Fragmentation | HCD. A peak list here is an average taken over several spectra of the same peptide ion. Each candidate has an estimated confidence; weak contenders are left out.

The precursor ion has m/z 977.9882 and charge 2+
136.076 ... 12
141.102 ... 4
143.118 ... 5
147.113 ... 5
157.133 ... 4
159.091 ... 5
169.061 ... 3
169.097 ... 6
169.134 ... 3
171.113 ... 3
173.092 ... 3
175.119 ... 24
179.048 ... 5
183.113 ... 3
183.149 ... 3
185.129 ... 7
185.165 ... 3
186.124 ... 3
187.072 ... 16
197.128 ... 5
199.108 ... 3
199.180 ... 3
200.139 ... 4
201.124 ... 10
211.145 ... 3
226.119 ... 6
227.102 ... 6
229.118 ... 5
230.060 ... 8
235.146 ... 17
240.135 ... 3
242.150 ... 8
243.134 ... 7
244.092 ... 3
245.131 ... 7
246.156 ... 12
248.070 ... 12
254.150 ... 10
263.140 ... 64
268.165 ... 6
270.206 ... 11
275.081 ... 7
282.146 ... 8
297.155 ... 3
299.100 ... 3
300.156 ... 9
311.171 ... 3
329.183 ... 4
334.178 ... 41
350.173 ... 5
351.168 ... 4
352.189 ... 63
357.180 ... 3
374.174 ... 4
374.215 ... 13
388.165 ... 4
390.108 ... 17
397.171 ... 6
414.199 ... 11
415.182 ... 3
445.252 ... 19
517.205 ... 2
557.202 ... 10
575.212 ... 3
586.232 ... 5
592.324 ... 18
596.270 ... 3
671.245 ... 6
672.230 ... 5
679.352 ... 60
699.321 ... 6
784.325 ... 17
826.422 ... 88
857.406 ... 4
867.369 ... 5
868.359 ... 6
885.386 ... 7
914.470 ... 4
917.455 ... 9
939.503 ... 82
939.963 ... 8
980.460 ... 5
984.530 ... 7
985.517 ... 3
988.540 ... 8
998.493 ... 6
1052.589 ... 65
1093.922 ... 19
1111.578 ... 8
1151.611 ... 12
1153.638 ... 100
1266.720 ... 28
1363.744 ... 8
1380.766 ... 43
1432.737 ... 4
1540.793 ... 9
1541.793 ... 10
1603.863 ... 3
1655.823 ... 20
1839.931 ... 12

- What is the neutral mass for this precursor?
  1953.962 Da, which is the difference m/z − 1.00728 multiplied by 2.

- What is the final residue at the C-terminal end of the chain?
  Arginine [R].

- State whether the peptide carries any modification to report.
  Yes, the peptide carries carboxymethylation on C5.

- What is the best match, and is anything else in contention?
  {"EGINC(+58.01)NLTLLFSFAQAR": "99%"}

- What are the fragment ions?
  175.119 y1; 246.156 y2; 374.215 y3; 445.252 y4; 592.324 y5; 679.352 y6; 826.422 y7; 939.503 y8; 1052.589 y9; 1153.638 y10; 1266.720 y11; 1380.766 y12; 1541.793 y13; 1655.823 y14; 187.072 b2; 300.156 b3; 414.199 b4; 575.212 b5; 1363.744 y12-NH3; 169.061 b2-H2O; 282.146 b3-H2O; 397.171 b4-NH3; 557.202 b5-H2O; 671.245 b6-H2O; 672.230 b6-NH3; 784.325 b7-H2O; 885.386 b8-H2O; 143.118 internal GI-CO; 171.113 internal GI; 311.171 internal NLT-H2O; 329.183 internal NLT; 390.108 internal NC(+58.01)N